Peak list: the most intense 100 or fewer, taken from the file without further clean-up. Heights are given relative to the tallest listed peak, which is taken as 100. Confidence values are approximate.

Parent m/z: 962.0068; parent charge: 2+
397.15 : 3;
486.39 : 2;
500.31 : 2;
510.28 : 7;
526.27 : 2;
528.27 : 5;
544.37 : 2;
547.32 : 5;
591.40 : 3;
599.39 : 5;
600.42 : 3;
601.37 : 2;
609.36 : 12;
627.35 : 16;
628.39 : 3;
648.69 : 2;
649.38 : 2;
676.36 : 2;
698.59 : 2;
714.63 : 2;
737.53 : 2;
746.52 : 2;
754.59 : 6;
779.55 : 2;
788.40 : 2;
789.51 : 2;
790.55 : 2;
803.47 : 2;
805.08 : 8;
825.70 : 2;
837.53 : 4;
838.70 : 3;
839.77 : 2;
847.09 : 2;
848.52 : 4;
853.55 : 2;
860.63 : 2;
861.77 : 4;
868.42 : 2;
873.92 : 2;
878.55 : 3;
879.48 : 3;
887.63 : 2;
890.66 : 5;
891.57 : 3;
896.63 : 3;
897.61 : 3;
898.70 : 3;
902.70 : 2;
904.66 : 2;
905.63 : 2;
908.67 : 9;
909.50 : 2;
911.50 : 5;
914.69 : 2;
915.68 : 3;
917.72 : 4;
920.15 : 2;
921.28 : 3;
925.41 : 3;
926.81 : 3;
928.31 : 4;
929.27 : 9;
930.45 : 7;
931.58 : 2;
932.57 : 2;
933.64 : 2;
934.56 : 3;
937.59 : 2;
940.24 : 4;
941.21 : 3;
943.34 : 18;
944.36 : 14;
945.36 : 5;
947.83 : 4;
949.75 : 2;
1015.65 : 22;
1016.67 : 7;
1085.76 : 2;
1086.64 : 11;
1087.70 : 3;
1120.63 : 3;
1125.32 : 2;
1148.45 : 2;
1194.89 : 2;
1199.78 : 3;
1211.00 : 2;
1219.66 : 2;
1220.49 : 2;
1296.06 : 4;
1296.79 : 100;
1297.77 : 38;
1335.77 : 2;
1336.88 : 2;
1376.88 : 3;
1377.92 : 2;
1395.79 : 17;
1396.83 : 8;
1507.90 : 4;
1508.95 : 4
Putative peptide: TPESIVPIAPELQ[Deamidated]PSTSR (confident)
Molecular formula: C84H139N21O30 | Calculated mass: 1921.9997 Da | Precursor error: -0.3 ppm | Cleavages seen: 8 of 17 | From protein: Mediator of DNA damage checkpoint protein 1 (MDC1, Q14676) | Residues: 1567-1584 | Species: Homo sapiens | Measured neutral mass: 1921.999 Da | Residues the ladder does not order: P2-I5, P10-L12, P14-R18
Marked peaks:
  1296.79 y12
  1297.77 y12 M+1
  1015.65 y9
  1395.79 y13
  627.35 b6
  609.36 b6-H2O
  1086.64 y10
  908.67 b9
  1396.83 y13 M+1
  1016.67 y9 M+1
  510.28 b5-H2O
  528.27 b5
  890.66 b9-H2O
  547.32 y5
  599.39 a6
  911.50 y17(2+)
  837.53 b8
  1376.88 b13
  1087.70 y10 M+1
  891.57 b9-H2O M+1
  628.39 b6 M+1
  1199.78 y11
  397.15 b4-H2O
  909.50 b9 M+1
  676.36 y6
  1377.92 b13 M+1

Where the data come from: The biological source of the sample is Homo sapiens. The peptides come from proteins digested with trypsin. Fragments were measured at unit resolution, so match them within 0.5 m/z.